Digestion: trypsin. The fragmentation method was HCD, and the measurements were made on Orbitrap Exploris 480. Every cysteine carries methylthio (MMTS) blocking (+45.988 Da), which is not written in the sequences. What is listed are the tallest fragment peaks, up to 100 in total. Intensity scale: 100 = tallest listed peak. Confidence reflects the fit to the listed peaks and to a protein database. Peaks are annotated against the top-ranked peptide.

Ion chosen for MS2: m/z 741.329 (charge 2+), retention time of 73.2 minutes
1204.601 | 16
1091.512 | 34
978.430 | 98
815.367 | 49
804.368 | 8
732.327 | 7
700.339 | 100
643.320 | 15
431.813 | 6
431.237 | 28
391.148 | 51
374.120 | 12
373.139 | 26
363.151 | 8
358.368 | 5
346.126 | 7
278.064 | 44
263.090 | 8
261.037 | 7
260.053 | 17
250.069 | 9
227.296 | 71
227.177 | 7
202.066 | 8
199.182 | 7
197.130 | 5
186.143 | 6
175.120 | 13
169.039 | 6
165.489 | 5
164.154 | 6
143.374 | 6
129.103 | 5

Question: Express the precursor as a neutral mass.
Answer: (m/z − 1.00728) × 2 = 1480.643 Da.

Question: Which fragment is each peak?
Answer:
y1 175.120
y4 431.237
y6 643.320
y7 700.339
y8 815.367
y9 978.430
y10 1091.512
y11 1204.601
b2 278.064
b3 391.148
b2-H2O 260.053
b2-NH3 261.037
b3-H2O 373.139
b3-NH3 374.120
a2 250.069
a3 363.151
p-H2O++ 732.327
internal LI-CO 199.182
internal LI 227.177
internal CL 263.090

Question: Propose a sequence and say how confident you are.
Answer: QCLIYDGPDANAR
Confidence: 0.99
Also possible: n/a

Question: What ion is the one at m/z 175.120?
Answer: m/z 175.120: y1, the last residue (R), charge 1+.

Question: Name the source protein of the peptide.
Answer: Oil body-associated protein 1B (OBAP1B, Q8GWR2), residues 76 to 88 (shared; other genes: 2).

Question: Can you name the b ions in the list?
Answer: b2 and b3.